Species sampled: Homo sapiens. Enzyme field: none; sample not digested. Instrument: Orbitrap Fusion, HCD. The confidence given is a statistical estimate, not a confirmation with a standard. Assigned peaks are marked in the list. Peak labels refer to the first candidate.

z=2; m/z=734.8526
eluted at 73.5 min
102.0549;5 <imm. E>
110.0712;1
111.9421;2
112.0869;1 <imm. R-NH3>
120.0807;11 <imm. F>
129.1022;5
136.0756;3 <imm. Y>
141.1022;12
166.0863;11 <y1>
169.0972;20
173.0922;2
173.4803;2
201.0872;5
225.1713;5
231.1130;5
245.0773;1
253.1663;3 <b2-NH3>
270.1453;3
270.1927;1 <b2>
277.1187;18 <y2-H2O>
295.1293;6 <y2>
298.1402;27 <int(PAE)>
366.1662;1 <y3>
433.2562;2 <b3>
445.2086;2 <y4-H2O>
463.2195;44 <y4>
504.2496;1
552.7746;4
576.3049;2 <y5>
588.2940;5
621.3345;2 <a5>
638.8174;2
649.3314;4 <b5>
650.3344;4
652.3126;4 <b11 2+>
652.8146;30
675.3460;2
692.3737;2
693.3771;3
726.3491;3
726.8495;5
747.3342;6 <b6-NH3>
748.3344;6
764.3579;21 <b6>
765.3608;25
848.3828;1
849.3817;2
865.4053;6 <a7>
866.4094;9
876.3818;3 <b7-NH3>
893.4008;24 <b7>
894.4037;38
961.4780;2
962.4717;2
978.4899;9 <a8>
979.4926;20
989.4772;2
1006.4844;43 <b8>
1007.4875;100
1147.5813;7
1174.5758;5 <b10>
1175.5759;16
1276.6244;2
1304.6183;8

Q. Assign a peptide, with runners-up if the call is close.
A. RLYSEDELPAEF
How sure: 0.99

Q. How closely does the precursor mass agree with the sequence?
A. Referenced to the computed m/z of 734.8514, the error is +1.7 ppm.

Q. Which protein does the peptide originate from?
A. Cilia- and flagella-associated protein 20 (CFAP20, Q9Y6A4), residues 170 to 181.